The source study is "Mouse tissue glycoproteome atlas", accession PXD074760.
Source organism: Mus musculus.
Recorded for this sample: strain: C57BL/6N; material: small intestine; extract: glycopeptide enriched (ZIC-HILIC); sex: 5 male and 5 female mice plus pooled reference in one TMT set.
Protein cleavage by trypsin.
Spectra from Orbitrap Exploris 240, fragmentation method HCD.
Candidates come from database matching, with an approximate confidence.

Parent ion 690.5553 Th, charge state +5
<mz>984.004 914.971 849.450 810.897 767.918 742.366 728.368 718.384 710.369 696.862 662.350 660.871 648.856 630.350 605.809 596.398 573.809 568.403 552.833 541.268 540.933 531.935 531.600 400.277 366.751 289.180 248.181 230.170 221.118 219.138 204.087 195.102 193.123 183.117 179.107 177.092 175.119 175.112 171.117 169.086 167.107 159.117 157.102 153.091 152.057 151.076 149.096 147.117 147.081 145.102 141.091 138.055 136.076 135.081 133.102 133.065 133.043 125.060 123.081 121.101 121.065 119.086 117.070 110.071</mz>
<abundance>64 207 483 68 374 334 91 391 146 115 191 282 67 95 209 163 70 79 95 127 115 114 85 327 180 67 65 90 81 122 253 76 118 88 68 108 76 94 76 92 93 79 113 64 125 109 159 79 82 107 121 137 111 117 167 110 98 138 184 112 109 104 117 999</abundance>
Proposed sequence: [TMT6plex]-GIPVM[Oxidation]GHSEGIC[Carbamidomethyl]HMYVDSEASVDK[TMT6plex]VTR
Reliability: 0.98
Modifications: a TMT 6/10/11-plex tag on the N-terminus, oxidation on M5, carbamidomethylation on C12 and a TMT 6/10/11-plex tag on K24
Calculated mass: 3447.6991 Da
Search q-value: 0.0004
Protein match: Delta-1-pyrroline-5-carboxylate synthase (Aldh18a1, Q9Z110)
Taxon: Mus musculus
Neutral mass: 3447.740 Da
Annotated peaks: 110.071 is immonium H, 133.043 is immonium C(cam), 136.076 is immonium Y, 175.119 is y1, 230.170 is intact tag, 366.751 is y4 2+, 400.277 is b2, 540.933 is b13 3+, 541.268 is b13 3+ isotope, 552.833 is y8 2+, 568.403 is a4, 596.398 is b4, 605.809 is b10 2+, 660.871 is y10 2+, 662.350 is b11 2+, 718.384 is y11 2+, 742.366 is b12 2+, 767.918 is y12 2+, 810.897 is b13 2+, 849.450 is y13 2+, 914.971 is y14 2+